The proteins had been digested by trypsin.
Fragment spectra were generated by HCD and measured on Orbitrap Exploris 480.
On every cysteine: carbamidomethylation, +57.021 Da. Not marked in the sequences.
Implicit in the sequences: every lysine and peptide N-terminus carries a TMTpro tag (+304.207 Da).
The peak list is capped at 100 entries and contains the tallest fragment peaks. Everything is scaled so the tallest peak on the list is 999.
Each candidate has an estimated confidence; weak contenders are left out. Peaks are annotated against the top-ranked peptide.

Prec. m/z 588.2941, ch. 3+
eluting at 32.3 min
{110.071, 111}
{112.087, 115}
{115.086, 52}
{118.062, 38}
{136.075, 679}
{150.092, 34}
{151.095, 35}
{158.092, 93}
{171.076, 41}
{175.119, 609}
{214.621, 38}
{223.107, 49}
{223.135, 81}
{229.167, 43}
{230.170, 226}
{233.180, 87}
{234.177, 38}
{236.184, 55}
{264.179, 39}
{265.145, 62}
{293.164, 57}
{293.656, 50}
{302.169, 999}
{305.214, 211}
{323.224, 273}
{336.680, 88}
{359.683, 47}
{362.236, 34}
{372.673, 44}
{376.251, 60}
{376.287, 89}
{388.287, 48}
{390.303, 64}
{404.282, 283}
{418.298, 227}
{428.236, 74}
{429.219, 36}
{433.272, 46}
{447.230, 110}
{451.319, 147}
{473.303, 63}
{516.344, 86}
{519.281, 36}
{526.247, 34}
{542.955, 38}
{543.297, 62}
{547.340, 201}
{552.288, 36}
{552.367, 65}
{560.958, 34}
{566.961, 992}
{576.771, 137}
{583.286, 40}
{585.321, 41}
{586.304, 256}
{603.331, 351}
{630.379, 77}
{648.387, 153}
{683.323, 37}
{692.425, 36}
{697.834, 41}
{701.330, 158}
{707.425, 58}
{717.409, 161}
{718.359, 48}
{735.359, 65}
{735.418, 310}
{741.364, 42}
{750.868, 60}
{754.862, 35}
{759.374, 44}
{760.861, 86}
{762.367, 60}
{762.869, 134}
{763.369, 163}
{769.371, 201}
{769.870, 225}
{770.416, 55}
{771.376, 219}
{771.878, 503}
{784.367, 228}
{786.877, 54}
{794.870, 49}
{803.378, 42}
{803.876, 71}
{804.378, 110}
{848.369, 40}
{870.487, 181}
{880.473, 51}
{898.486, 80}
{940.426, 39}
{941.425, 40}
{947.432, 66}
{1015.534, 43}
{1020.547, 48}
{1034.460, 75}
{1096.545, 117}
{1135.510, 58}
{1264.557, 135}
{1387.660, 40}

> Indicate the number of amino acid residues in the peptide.
The peptide has 12 residues.

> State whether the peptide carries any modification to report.
Yes, the peptide carries oxidation on M6.

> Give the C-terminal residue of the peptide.
Arginine, R.

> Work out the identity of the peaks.
302.17 y5 2+; 566.96 precursor-CH4SO 3+; 136.08 Y immonium; 175.12 y1; 603.33 y5; 735.42 b4; 586.30 y5-NH3; 418.30 b1; 305.21 whole tag; 547.34 b2; 870.49 a5; 717.41 b4-H2O; 701.33 y6-NH3; 648.39 b3; 1096.55 b7-CH4SO; 112.09 R-NH3 immonium; 158.09 y1-NH3; 223.14 y3 2+; 898.49 b5; 630.38 b3-H2O; 428.24 y3-NH3; 390.30 a1; 265.15 y4-NH3 2+; 707.43 a4; 293.16 y5-H2O 2+; 880.47 b5-H2O; 293.66 y5-NH3 2+; 718.36 y6; 359.68 y6 2+; 585.32 y5-H2O; 848.37 y7-NH3; 214.62 y3-NH3 2+; 429.22 int(GTNR)

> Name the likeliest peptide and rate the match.
IETSYM(+15.99)DGTNRR (prob. 99%)

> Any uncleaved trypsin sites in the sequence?
1 missed, following R11.

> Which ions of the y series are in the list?
y1, y3, y5 and y6.

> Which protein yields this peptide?
Nidogen-1 (NID1, P14543), residues 1090 to 1101.

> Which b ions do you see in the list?
b1, b2, b3, b4 and b5.